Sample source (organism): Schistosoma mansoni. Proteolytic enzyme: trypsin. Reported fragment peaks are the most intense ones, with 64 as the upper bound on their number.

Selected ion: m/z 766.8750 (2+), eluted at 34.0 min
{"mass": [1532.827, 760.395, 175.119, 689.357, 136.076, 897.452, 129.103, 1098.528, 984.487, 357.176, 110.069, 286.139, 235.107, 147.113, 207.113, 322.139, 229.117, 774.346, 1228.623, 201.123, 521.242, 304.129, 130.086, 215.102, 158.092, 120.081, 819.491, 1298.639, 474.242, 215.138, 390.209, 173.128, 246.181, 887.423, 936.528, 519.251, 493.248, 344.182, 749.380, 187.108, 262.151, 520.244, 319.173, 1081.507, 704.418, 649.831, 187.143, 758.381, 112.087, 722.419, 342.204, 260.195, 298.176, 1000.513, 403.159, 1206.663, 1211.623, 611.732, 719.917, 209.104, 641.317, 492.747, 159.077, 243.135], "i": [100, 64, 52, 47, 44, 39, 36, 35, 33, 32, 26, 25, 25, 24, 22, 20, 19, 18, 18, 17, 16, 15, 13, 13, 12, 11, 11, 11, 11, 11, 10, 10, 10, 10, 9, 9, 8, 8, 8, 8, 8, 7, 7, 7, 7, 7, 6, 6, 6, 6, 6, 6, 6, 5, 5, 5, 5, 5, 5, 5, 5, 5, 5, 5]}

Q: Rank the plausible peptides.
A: YASLNSHAGIEQSR (confidence 0.99)

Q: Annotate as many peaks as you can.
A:
m/z 175.12: y1 +R
m/z 262.15: y2 +S
m/z 390.21: y3 +Q
m/z 519.25: y4 +E
m/z 689.36: y6 +GI
m/z 760.40: y7 +A
m/z 897.45: y8 +H
m/z 984.49: y9 +S
m/z 492.75: y9++
m/z 1098.53: y10 +N
m/z 1211.62: y11 +L
m/z 1298.64: y12 +S
m/z 649.83: y12++
m/z 235.11: b2 +YA
m/z 322.14: b3 +S
m/z 158.09: y1-NH3
m/z 1081.51: y10-NH3
m/z 641.32: y12-NH3++
m/z 304.13: b3-H2O
m/z 207.11: a2
m/z 159.08: internal AS
m/z 173.13: internal SL-CO
m/z 201.12: internal SL
m/z 209.10: internal HA
m/z 215.14: internal IE-CO
m/z 243.14: internal IE
m/z 110.07: imm H
m/z 112.09: imm R-NH3
m/z 136.08: imm Y

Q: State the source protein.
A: non-specific serine/threonine protein kinase (A0A3Q0KUC3), residues 191 to 204.

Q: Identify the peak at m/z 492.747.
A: The identity of the m/z 492.747 peak is y9++: the last 9 residues (SHAGIEQSR), charge 2+.